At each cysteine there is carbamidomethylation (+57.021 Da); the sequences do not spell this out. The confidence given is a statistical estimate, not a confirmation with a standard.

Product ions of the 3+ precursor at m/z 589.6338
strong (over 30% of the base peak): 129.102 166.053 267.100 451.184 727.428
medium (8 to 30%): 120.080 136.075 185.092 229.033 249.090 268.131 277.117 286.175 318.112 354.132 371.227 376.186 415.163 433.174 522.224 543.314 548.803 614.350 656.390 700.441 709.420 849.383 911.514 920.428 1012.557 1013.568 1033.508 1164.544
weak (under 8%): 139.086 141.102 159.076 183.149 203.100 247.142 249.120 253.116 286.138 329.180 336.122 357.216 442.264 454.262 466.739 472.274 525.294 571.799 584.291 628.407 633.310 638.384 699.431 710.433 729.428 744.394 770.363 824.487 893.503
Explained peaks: imm. Y at 136.075; y8 at 920.428; y9 at 1033.508; y7 at 849.383; imm. F at 120.080; y10 at 1164.544; y2 at 253.116; y5 at 633.310; y13(2+) at 770.363
Candidates:
- KVFEVMLATDRSHYA | highly likely
Formula: C79H123N21O23S
Calculated mass: 1765.8821 Da
Error: -1.5 ppm
Matched intensity: 12%
Bond coverage: 7 of 14
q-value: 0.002
Protein match: Protein-L-isoaspartate(D-aspartate) O-methyltransferase (PCMT1, P22061)
Species: Homo sapiens
Measured neutral mass: 1765.880 Da
Order not fixed by the main ion series: K1-V2, F3-V5, T9-D10, R11-H13, Y14-A15
Probable co-eluting peptide: KEITALAPSTM[Oxidation] [z=2] - y1 at 166.053; y2 at 267.100; y3 at 354.132; b3 at 371.227; y4 at 451.184; b4 at 472.274; y5 at 522.224; b5 at 543.314; b7 at 727.428; b8 at 824.487; b9 at 911.514

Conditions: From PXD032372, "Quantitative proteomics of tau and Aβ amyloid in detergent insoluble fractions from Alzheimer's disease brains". The sample originates from Homo sapiens. Conditions of this sample: material: frontal cortex; clinical group: Alzheimer's disease. Protease used: Lys-N. MS2 spectra: HCD, acquired on Orbitrap Eclipse.